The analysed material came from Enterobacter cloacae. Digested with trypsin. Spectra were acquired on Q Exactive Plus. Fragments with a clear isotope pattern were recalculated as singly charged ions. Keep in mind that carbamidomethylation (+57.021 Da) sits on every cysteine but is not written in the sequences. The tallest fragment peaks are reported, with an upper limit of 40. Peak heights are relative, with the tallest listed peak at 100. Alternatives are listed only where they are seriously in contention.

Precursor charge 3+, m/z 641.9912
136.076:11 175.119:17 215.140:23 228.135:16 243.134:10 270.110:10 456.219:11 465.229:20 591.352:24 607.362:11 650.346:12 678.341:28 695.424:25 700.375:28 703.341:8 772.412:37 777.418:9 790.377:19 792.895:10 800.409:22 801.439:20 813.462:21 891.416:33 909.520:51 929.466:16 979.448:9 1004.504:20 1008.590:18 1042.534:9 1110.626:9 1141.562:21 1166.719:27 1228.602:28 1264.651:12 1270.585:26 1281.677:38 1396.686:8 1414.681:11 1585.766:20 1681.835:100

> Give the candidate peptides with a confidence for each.
LEPGICLHLTSAEQAER (almost certain)

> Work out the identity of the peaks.
y15 (1681.835), y8 (891.416), PGICLH internal (678.341), a2 (215.140), y10 (1141.562), y9 (1004.504), y7 (790.377), y1 (175.119), y12 (1414.681), b2 (243.134), y14^2+ (792.895), y6 (703.341)

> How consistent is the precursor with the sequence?
The error is -0.1 ppm relative to the theoretical m/z of 641.9913.

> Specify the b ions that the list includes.
b2.